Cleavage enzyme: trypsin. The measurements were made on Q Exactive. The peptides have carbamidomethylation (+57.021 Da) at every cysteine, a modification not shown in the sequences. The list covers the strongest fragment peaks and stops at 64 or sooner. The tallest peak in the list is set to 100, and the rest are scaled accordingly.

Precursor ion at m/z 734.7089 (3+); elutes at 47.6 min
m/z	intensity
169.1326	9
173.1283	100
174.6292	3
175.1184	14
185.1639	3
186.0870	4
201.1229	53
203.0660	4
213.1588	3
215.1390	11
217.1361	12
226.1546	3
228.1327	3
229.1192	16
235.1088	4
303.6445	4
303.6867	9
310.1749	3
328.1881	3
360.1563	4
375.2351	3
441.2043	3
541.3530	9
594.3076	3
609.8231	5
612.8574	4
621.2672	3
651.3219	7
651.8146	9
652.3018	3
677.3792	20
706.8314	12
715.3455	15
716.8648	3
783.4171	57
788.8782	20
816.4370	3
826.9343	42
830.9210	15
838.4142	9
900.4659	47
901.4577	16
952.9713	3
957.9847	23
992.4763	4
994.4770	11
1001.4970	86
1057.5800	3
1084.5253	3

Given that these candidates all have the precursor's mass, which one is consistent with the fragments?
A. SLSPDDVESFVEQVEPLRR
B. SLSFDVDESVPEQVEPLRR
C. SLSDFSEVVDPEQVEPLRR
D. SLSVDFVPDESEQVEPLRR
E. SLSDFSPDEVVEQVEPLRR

Candidate E. For the b and y ions, the match counts are 5 for A, 6 for B, 8 for C, 5 for D and 10 for E.

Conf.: almost certain, 99%
Peak labels: 173.1283 -> a2, 175.1184 -> y1, 201.1229 -> b2, 203.0660 -> internal SD, 228.1327 -> internal QV, 229.1192 -> internal EV, 235.1088 -> internal FS, 310.1749 -> internal EVV-H2O, 328.1881 -> internal EVV, 541.3530 -> y4, 612.8574 -> y10 2+, 677.3792 -> y11 2+, 783.4171 -> y13 2+, 826.9343 -> y14 2+, 900.4659 -> y15 2+, 957.9847 -> y16 2+, 1001.4970 -> y17 2+